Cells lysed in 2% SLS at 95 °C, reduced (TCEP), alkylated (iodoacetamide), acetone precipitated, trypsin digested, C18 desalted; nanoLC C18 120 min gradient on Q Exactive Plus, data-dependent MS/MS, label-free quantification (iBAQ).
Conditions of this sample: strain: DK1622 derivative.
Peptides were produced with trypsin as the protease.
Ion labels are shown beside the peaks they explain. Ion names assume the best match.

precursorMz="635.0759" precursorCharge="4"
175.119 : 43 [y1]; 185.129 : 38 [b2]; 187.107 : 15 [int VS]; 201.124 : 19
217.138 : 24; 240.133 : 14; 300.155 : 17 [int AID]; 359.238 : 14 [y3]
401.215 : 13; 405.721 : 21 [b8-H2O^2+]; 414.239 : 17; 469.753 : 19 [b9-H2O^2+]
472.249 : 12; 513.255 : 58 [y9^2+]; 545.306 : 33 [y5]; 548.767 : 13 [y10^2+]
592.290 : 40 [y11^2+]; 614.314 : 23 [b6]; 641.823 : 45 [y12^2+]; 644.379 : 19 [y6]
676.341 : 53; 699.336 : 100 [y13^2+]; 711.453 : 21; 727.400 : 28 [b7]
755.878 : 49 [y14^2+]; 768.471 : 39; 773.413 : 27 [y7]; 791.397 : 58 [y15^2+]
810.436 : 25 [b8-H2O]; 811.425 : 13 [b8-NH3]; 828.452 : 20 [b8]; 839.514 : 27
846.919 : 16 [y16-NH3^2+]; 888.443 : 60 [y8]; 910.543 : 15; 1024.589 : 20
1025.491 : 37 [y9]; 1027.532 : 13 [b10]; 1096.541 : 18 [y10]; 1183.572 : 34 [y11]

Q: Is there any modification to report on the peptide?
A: No, none.

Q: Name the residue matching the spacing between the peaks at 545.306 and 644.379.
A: The gap is 99.073, which matches valine (V), residue mass 99.068.

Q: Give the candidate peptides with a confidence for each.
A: IAEKGDLTQAIDVSAHDEVGELAR - confident

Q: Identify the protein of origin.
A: Methyl-accepting chemotaxis protein (MXAN_0174, Q1DFW6), residues 216 to 239.

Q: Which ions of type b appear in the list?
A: b2, b6, b7, b8 and b10.

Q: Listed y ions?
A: y1, y3, y5, y6, y7, y8, y9, y10, y11, y12, y13, y14 and y15.

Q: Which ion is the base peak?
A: The ion y13^2+ accounts for m/z 699.336: the last 13 residues (DVSAHDEVGELAR), charge 2+.